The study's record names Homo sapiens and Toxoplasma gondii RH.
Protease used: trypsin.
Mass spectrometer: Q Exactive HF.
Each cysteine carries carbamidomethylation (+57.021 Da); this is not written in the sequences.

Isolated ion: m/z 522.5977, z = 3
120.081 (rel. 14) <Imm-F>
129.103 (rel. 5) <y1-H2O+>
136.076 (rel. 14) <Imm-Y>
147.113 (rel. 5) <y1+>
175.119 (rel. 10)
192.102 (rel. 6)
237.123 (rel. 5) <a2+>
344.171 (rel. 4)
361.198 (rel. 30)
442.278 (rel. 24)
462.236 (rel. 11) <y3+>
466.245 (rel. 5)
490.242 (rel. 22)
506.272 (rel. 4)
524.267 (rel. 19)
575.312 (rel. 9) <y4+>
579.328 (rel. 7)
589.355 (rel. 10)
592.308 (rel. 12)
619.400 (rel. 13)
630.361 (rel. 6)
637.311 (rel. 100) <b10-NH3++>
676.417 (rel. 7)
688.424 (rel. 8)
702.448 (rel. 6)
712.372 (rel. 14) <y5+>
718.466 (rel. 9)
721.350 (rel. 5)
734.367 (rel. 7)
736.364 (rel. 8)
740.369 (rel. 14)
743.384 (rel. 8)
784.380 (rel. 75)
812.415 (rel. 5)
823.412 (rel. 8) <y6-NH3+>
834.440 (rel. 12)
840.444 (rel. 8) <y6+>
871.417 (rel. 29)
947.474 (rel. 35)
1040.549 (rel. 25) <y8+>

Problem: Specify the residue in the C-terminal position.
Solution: Lysine, written K.

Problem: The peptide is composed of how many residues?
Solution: Length: 12 residues.

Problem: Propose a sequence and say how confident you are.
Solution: YTNFSLQHIWEK, 99%